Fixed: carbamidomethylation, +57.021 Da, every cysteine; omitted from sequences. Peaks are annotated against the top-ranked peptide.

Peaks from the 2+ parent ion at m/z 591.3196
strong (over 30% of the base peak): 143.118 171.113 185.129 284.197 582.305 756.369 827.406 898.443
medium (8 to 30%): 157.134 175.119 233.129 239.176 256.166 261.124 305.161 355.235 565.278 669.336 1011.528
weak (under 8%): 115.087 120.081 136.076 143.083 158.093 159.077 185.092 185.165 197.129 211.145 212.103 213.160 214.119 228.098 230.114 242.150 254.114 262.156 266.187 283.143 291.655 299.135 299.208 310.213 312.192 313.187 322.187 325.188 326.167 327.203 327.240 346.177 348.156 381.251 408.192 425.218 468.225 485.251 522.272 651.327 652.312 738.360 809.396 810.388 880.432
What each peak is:
  171.11 b2
  143.12 a2
  827.41 y7
  898.44 y8
  284.20 b3
  756.37 y6
  185.13 LA internal
  582.31 y4
  1011.53 y9
  157.13 LA-CO internal
  175.12 y1
  565.28 y4-NH3
  669.34 y5
  256.17 LAA internal
  305.16 y2-NH3
  355.24 b4
  261.12 PY internal
  233.13 PY-CO internal
  322.19 y2
  408.19 PYF internal
  185.17 VL-CO internal
  213.16 VL internal
  120.08 F immonium
  143.08 AA internal
  809.40 y7-H2O
  327.24 a4
  652.31 y5-NH3
  158.09 y1-NH3
  468.23 y3-NH3
  348.16 SPY internal
  880.43 y8-H2O
  115.09 AA-CO internal
  485.25 y3
  136.08 Y immonium
  266.19 b3-H2O
  185.09 SP internal
  738.36 y6-H2O
  651.33 y5-H2O
  212.10 AAS-H2O internal
  230.11 AAS internal
  159.08 AS internal
  326.17 y5-H2O^2
Peptide candidates:
1. AVLAASSPYFR 99%
Mods: none; Molecular formula: C55H84N14O15; Matched intensity: 90%; Bonds covered: 9 of 10; Measured neutral mass: 1180.625 Da

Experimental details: The sample: run type: standard. The data were collected using HCD fragmentation. Source: synthetic peptides.